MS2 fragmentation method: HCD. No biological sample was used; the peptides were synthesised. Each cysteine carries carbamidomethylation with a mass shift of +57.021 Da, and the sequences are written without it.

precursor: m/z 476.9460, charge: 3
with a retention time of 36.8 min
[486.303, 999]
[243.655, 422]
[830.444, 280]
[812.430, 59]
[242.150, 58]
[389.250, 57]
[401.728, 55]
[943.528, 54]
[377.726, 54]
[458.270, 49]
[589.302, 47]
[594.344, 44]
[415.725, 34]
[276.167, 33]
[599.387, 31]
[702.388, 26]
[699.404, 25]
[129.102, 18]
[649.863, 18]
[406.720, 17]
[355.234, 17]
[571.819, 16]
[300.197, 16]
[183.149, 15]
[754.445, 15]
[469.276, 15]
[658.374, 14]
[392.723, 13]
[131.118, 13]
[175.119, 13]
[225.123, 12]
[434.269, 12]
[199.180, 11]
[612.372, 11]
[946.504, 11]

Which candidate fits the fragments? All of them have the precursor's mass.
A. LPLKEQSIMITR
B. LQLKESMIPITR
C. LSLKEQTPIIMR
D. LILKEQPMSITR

Choose B, LQLKESMIPITR. Per candidate, the matched b and y ions number 4 for A, 17 for B, 3 for C and 4 for D.

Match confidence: 99%
Interpreted peaks: y_1 at 175.119, y_2 at 276.167, y_3 at 389.250, y_4 at 486.303, y_4++ at 243.655, y_5 at 599.387, y_5++ at 300.197, y_8 at 946.504, y_10++ at 594.344, y_11++ at 658.374, b_2 at 242.150, b_3 at 355.234, b_5 at 612.372, b_6 at 699.404, b_7 at 830.444, b_7++ at 415.725, b_8 at 943.528, y_4-NH3 at 469.276, y_11-NH3++ at 649.863, b_2-NH3 at 225.123, b_7-H2O at 812.430, b_7-H2O++ at 406.720